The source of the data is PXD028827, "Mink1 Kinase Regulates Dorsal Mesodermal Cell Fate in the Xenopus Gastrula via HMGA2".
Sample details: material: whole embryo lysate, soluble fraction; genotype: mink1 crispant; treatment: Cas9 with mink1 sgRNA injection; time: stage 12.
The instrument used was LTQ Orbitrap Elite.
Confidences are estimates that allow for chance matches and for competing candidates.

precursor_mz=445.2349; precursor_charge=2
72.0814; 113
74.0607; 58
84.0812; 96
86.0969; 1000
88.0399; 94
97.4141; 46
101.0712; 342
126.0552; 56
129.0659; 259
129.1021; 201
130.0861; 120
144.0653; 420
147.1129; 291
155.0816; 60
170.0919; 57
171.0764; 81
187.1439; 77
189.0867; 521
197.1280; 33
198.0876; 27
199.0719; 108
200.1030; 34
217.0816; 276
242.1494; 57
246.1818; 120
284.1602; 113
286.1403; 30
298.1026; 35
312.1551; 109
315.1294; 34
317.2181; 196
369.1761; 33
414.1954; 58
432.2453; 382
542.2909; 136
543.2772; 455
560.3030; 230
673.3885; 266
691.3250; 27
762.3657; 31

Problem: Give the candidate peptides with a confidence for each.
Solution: DTIQN[+0.9840]AVK 98%

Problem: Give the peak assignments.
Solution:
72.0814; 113 immonium V
74.0607; 58 immonium T
84.0812; 96 immonium K-NH3
86.0969; 1000 immonium L/I
88.0399; 94 a1
97.4141; 46 ?
101.0712; 342 immonium Q
126.0552; 56 ?
129.0659; 259 ?
129.1021; 201 y1-H2O
130.0861; 120 y1-NH3
144.0653; 420 ?
147.1129; 291 y1
155.0816; 60 ?
170.0919; 57 ?
171.0764; 81 ?
187.1439; 77 ?
189.0867; 521 a2
197.1280; 33 ?
198.0876; 27 ?
199.0719; 108 b2-H2O
200.1030; 34 ?
217.0816; 276 b2
242.1494; 57 IQ internal
246.1818; 120 y2
284.1602; 113 ?
286.1403; 30 N[+0.9840]AV internal
298.1026; 35 ?
312.1551; 109 b3-H2O
315.1294; 34 QN[+0.9840]A internal
317.2181; 196 y3
369.1761; 33 ?
414.1954; 58 QN[+0.9840]AV internal
432.2453; 382 y4
542.2909; 136 ?
543.2772; 455 y5-NH3
560.3030; 230 y5
673.3885; 266 y6
691.3250; 27 ?
762.3657; 31 ?